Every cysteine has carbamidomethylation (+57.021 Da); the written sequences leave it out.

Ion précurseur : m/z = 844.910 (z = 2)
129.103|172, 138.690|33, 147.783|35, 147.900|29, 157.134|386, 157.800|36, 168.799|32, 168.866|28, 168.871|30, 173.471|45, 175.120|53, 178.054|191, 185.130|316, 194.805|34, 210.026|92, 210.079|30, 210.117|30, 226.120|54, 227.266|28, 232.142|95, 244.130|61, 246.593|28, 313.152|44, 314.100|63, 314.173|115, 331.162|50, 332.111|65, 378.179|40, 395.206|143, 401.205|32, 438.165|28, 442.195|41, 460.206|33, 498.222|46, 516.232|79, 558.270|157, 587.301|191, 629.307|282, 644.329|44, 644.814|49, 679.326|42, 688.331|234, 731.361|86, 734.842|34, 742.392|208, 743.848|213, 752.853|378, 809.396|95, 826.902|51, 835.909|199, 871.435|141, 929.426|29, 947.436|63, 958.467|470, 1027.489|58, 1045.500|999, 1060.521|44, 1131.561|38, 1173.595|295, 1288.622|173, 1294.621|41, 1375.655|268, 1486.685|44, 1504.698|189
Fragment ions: 157.13 a2, 175.12 y1, 185.13 b2, 232.14 y2, 244.13 internal-DK, 313.15 internal-SDK-H2O, 314.10 internal-ESD-H2O, 314.17 b3, 331.16 internal-SDK, 332.11 internal-ESD, 378.18 y3-NH3, 395.21 y3, 401.21 b4, 460.21 internal-ESDK, 498.22 b5-H2O, 516.23 b5, 558.27 y4, 587.30 y10^2+, 629.31 y5, 644.33 b6, 644.81 y11^2+, 679.33 y12-H2O^2+, 688.33 y12^2+, 731.36 b7, 742.39 y6, 743.85 y13-H2O^2+, 752.85 y13^2+, 809.40 y14^2+, 835.91 precursor-H2O^2+, 871.44 y7, 929.43 b9-H2O, 947.44 b9, 958.47 y8, 1027.49 y9-H2O, 1045.50 y9, 1060.52 b10, 1131.56 b11, 1173.60 y10, 1288.62 y11, 1294.62 b12, 1375.66 y12, 1486.69 y13-H2O, 1504.70 y13
Candidates, best first:
  AIESDKSSEIAYYGR: very strong
PTMs: none
Formula: C73H113N19O27
Calculated mass: 1687.8053 Da
Matched intensity: 86%
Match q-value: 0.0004
Neutral mass: 1687.805 Da
Residues the ladder does not order: none

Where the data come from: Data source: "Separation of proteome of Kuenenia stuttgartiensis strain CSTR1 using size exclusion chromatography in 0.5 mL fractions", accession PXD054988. This one is from Candidatus Kuenenia stuttgartensis. Experimental condition: run type: fraction series; strain: CSTR1; material: cell extract; extract: size exclusion fraction F4 (0.5 mL); fraction: F4. Enzymatic digestion was performed using trypsin. Recorded with HCD fragmentation (instrument: Orbitrap Fusion).